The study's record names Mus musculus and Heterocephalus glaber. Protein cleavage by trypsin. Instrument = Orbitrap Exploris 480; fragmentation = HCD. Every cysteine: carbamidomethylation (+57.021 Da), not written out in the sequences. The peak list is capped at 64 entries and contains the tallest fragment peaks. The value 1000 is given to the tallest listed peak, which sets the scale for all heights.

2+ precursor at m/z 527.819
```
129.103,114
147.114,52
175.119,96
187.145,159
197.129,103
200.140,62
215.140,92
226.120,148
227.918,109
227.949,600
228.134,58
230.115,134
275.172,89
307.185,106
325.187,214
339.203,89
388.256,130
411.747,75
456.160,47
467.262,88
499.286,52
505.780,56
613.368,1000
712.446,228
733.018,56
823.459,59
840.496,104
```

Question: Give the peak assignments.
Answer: {"y1-H2O": 129.103, "y1": 147.114, "a2": 187.145, "b2-H2O": 197.129, "internal-QV-CO": 200.140, "b2": 215.140, "internal-PQ": 226.120, "internal-QV": 228.134, "internal-TQ": 230.115, "y2": 275.172, "y5^2+": 307.185, "b3-H2O": 325.187, "internal-PQI": 339.203, "y3": 388.256, "internal-PQIQ": 467.262, "y4-NH3": 499.286, "y5": 613.368, "y6": 712.446, "y7-NH3": 823.459, "y7": 840.496}

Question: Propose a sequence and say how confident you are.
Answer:
#1 LTQVPQIQK | almost certain, 99%

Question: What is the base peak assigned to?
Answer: That's y5 at m/z 613.368, in other words the last 5 residues (PQIQK), charge 1+.

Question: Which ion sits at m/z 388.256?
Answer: The signal at m/z 388.256 corresponds to y3, namely the last 3 residues (IQK), charge 1+.